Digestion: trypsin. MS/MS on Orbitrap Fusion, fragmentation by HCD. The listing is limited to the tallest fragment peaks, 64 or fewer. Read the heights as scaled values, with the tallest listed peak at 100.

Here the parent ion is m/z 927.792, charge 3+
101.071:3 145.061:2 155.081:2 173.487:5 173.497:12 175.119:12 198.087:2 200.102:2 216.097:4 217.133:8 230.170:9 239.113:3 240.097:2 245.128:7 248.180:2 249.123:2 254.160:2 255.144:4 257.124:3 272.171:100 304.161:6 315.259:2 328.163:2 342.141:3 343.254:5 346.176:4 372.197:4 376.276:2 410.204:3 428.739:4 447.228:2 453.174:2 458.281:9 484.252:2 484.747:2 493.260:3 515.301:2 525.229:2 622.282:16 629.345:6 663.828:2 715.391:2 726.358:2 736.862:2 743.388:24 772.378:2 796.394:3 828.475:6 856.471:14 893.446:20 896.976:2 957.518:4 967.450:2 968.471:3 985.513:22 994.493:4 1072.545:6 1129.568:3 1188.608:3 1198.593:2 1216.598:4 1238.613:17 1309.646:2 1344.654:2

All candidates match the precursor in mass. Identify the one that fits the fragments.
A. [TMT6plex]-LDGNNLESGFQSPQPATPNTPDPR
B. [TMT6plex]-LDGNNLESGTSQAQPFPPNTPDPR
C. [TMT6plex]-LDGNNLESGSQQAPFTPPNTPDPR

Option C. The counts of b and y ions that match are 15 for A, 15 for B and 20 for C.

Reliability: 99%
Labelled peaks: 101.07 -> Imm-Q, 145.06 -> internal-SG, 175.12 -> y1, 198.09 -> internal-SQ-18, 200.10 -> internal-QA, 216.10 -> internal-SQ, 217.13 -> internal-PF-28, 230.17 -> cleaved tag, 245.13 -> internal-PF, 249.12 -> internal-FT, 254.16 -> y2-18, 255.14 -> y2-17, 257.12 -> internal-QQ, 272.17 -> y2, 315.26 -> a1, 328.16 -> internal-QQA, 343.25 -> b1, 346.18 -> internal-PFT, 410.20 -> internal-TPPN, 447.23 -> y8^2, 458.28 -> b2, 484.25 -> y4, 515.30 -> b3, 525.23 -> internal-PNTPD, 622.28 -> internal-PPNTPD, 629.35 -> b4, 715.39 -> a5, 726.36 -> b5-17, 743.39 -> b5, 796.39 -> y7, 828.48 -> a6, 856.47 -> b6, 893.45 -> y8, 957.52 -> a7, 985.51 -> b7, 994.49 -> y9, 1072.55 -> b8, 1129.57 -> b9, 1188.61 -> a10, 1198.59 -> b10-18, 1216.60 -> b10, 1238.61 -> y11, 1309.65 -> y12, 1344.65 -> b11